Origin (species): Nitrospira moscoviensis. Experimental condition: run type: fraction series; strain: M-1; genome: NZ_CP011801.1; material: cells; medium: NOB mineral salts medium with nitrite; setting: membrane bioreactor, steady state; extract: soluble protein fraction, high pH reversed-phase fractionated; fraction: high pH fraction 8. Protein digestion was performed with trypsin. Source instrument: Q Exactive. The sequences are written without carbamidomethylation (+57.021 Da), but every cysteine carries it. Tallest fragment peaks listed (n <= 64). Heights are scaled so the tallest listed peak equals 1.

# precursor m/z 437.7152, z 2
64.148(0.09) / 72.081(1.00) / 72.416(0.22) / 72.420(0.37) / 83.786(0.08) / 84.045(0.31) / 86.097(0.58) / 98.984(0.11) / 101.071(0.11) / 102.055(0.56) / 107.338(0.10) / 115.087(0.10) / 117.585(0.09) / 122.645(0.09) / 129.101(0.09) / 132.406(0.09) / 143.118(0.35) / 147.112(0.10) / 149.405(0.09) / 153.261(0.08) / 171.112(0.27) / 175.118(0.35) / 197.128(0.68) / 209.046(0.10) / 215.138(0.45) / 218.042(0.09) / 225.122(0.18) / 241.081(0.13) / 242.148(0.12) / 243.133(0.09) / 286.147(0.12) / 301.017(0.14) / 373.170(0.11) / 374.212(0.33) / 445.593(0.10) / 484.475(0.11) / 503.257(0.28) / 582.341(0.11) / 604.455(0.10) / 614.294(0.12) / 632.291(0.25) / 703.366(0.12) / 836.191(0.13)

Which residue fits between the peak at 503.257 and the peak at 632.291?
The residue mass of glutamate (E) is 129.043, which matches the gap of 129.034.

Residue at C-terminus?
Arginine, i.e. R.

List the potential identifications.
ELEEAQR
Est. probability: 98%

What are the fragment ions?
immonium E-H2O 84.05, immonium L/I 86.10, immonium Q 101.07, a1 102.06, y1 175.12, a2 215.14, b2-H2O 225.12, b2 243.13, y2-NH3 286.15, y3 374.21, y4 503.26, y5-H2O 614.29, y5 632.29

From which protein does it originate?
Putative dihem cytochrome c (NITMOv2_0741, A0A0K2G990), residues 148 to 154.